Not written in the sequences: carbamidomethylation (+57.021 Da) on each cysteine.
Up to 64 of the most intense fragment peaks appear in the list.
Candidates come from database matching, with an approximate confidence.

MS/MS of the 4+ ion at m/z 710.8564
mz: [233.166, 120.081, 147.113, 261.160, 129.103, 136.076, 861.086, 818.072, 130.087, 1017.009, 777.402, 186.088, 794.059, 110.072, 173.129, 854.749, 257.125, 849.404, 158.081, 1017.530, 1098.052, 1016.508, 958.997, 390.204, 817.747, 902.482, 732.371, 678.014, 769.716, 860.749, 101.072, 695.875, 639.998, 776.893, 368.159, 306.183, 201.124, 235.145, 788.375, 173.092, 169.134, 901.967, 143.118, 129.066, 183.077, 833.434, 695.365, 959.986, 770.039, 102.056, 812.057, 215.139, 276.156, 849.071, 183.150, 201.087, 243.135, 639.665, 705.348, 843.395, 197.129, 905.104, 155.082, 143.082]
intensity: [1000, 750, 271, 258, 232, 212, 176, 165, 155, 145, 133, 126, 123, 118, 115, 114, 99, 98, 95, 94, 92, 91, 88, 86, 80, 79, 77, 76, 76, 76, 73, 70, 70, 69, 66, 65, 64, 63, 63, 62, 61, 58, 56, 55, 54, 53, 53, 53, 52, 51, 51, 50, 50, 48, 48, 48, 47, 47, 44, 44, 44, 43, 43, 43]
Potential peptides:
* FIEAGQYN(deam)NHLYGTSVQSVREVAEK 0.80
* FIEAGQYNN(deam)HLYGTSVQSVREVAEK 0.10
The site of the modification is ambiguous.
Protein match: Disks large homolog 1 (DLG1, Q12959); Residues: 778-802; Precursor neutral mass: 2839.396 Da
Ions assigned, assuming the first: Q immonium 101.072, E immonium 102.056, H immonium 110.072, F immonium 120.081, int AG 129.066, y1-H2O 129.103, y1-NH3 130.087, Y immonium 136.076, y1 147.113, int EA-CO 173.092, int EA-H2O 183.077, int GQ 186.088, int EA 201.087, int IE-CO 215.139, a2 233.166, int IE 243.135, int AGQ 257.125, b2 261.160, y2 276.156, b3 390.204, y17+++ 639.665, y17+++ isotope 639.998, y18+++ 678.014, y13++ 695.365, y19+++ 732.371, y14++ 776.893, y21+++ 794.059, y22+++ 817.747, y15++ 833.434, y23+++ 860.749, y23+++ isotope 861.086, y16++ 901.967, y17++ 958.997, y18++ 1016.508, y18++ isotope 1017.009, y19++ 1098.052

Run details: Taxonomy: Homo sapiens. Sample details: method: Q Exactive, LC-MS/MS. Enzymatic digestion was performed using trypsin. How were the ions fragmented? By HCD.